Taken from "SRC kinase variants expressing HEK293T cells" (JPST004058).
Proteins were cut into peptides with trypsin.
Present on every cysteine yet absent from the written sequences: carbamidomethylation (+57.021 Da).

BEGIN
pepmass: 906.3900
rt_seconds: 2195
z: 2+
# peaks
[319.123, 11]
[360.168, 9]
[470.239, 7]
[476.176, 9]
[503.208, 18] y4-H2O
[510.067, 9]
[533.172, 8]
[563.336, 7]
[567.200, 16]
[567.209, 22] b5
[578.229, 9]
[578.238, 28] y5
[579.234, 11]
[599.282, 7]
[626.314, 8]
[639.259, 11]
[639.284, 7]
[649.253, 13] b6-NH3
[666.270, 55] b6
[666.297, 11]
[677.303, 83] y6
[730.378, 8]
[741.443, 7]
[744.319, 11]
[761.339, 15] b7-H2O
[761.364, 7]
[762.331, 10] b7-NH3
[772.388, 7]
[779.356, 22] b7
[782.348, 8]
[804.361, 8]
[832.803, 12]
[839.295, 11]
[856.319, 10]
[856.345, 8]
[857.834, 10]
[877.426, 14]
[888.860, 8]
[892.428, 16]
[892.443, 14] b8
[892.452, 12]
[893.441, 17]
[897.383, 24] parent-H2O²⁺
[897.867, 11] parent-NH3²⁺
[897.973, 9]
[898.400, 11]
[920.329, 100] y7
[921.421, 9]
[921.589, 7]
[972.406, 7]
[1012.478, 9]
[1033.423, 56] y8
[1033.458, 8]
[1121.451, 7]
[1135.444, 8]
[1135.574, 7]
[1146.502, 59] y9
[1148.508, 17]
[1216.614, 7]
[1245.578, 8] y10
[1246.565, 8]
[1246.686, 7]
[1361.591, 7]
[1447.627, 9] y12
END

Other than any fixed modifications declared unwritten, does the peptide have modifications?
Yes, the peptide has phosphorylation on Y9.

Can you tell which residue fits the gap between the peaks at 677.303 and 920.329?
Difference 243.026, in line with tyrosine (Y) with phosphorylation (residue mass 243.030).

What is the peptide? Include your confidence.
YSNSDVIIY(ph)VGCGER, probability 99%

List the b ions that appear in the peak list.
b5, b6, b7 and b8.

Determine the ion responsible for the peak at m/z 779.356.
That peak, m/z 779.356, is b7: the first 7 residues (YSNSDVI), charge 1+.